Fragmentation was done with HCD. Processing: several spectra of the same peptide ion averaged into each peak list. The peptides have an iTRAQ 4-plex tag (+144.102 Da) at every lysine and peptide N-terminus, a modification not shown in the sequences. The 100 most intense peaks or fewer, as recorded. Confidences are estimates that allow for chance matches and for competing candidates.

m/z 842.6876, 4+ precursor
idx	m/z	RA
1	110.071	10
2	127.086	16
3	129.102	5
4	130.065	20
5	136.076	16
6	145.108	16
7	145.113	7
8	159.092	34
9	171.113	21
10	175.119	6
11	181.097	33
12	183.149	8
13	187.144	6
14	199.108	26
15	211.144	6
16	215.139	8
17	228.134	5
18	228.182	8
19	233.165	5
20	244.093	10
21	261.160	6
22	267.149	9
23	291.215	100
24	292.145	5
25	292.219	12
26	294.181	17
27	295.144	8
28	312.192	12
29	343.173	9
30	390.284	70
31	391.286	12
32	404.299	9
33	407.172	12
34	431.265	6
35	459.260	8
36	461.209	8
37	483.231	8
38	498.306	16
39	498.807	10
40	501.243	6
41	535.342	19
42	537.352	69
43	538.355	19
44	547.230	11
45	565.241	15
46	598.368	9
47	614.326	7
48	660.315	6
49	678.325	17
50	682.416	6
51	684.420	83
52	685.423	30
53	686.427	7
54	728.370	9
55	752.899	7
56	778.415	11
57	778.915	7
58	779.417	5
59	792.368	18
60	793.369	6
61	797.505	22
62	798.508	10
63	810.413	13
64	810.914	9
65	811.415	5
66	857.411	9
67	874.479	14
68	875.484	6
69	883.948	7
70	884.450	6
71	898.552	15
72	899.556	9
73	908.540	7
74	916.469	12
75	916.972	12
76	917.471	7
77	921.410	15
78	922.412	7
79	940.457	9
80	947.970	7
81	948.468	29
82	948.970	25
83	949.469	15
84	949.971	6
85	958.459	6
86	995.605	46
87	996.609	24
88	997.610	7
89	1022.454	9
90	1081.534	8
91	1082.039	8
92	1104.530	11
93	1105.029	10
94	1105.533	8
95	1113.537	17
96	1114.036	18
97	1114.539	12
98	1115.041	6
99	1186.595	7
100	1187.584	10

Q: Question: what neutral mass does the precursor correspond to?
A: 3366.721 Da, calculated as (m/z − 1.00728) × 4.

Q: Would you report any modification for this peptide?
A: Yes, list oxidation on M1.

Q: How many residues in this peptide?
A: Number of residues: 25.

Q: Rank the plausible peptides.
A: M[+15.9949]DGTLNETPIKDFEWSGFPTIFFVK
Assignment confidence: near certain, 99%

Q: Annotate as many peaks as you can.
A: whole tag = 145.108, Imm-W = 159.092, int(TP-CO) = 171.113, int(TP-H2O) = 181.097, int(PI-CO) = 183.149, int(TL-CO) = 187.144, int(TP) = 199.108, int(PI) = 211.144, int(TL) = 215.139, int(LN) = 228.134, int(IF-CO) = 233.165, int(NE) = 244.093, int(IF) = 261.160, int(FF-CO) = 267.149, y1 = 291.215, b1 = 292.145, y1 isotope = 292.219, int(TPI-H2O) = 294.181, int(FF) = 295.144, int(TPI) = 312.192, b2-CH4SO = 343.173, y2 = 390.284, y2 isotope = 391.286, b2 = 407.172, int(FPTI) = 459.260, y7++ = 498.306, y7++ isotope = 498.807, b4-CH4SO = 501.243, y3 = 537.352, y3 isotope = 538.355, b4-H2O = 547.230, b4 = 565.241, int(PIKD) = 598.368, b5-CH4SO = 614.326, b5-H2O = 660.315, b5 = 678.325, y4 = 684.420, y4 isotope = 685.423, y4 2nd isotope = 686.427, b6-CH4SO = 728.370, b11++ = 752.899, b6 = 792.368, b6 isotope = 793.369, y5 = 797.505, y5 isotope = 798.508, b12++ = 810.413, b12++ isotope = 810.914, b12++ 2nd isotope = 811.415, b7-CH4SO = 857.411, int(PIKDFE) = 874.479, int(PIKDFE) isotope = 875.484, b13++ = 883.948, b13++ isotope = 884.450, y6 = 898.552, y6 isotope = 899.556, b7 = 921.410, b7 isotope = 922.412, b14++ = 948.468, b14++ isotope = 948.970, b14++ 2nd isotope = 949.469, b14++ 3rd isotope = 949.971, b8-CH4SO = 958.459, y7 = 995.605, y7 isotope = 996.609, y7 2nd isotope = 997.610, b8 = 1022.454, b17-H2O++ = 1104.530, b17-H2O++ isotope = 1105.029, b17-H2O++ 2nd isotope = 1105.533, b17++ = 1113.537, b17++ isotope = 1114.036, b17++ 2nd isotope = 1114.539, b17++ 3rd isotope = 1115.041